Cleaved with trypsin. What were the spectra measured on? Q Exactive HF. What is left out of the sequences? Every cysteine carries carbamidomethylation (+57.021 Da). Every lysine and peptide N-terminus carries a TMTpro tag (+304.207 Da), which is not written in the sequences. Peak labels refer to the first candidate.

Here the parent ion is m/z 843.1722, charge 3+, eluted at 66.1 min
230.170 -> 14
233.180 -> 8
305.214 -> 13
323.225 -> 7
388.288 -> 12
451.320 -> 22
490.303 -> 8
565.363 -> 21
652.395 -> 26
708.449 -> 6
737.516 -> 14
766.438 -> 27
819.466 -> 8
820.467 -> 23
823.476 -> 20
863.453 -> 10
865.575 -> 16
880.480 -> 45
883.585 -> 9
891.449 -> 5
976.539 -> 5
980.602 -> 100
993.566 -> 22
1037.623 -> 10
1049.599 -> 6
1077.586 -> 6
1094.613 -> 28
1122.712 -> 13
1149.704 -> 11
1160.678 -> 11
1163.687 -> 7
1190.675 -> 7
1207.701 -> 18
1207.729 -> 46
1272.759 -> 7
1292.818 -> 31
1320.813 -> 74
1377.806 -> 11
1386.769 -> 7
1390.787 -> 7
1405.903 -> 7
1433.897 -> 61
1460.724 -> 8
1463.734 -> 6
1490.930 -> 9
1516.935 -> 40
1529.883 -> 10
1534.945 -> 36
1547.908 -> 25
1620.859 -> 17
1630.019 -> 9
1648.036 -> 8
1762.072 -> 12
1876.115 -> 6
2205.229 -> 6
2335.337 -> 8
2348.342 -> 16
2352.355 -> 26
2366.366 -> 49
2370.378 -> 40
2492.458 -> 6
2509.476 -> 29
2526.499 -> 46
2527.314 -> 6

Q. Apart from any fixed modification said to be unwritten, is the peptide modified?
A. Yes, specifically deamidation on N3.

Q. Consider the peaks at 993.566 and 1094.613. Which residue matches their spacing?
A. Gap of 101.047 observed, consistent with residue mass 101.048 for threonine (T).

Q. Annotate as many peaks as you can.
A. {"y(1) +K": 451.32, "y(2) +N": 565.36, "y(3) +S": 652.40, "y(4) +N": 766.44, "y(5) +N": 880.48, "y(6) +L": 993.57, "y(7) +T": 1094.61, "y(8) +L": 1207.70, "y(10) +GI": 1377.81, "y(12) +GI": 1547.91, "b(1) +K": 737.52, "b(2) +Q": 865.58, "b(3) +N(+0.98)": 980.60, "b(4) +G": 1037.62, "b(6) +IG": 1207.73, "b(7) +I": 1320.81, "b(8) +L": 1433.90, "b(9) +T": 1534.95, "b(10) +L": 1648.04, "b(11) +N": 1762.07, "b(12) +N": 1876.12, "y(5)-NH3": 863.45, "y(6)-NH3": 976.54, "y(7)-NH3": 1077.59, "y(8)-NH3": 1190.68, "y(12)-H2O": 1529.88, "b(8)-H2O++": 708.45, "b(9)-H2O": 1516.94, "b(10)-H2O": 1630.02, "a(7)": 1292.82, "a(8)": 1405.90, "whole tag": 305.21}

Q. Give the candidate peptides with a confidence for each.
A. KQN(+0.98)GIGILTLNNSNK (prob. 99%)

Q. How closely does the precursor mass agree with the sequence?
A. The theoretical m/z is 843.1723, which gives an error of -0.1 ppm.

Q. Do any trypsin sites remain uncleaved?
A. 1 skipped, after K1.

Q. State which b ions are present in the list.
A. b1, b2, b3, b4, b6, b7, b8, b9, b10, b11 and b12.

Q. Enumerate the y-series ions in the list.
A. y1, y2, y3, y4, y5, y6, y7, y8, y10 and y12.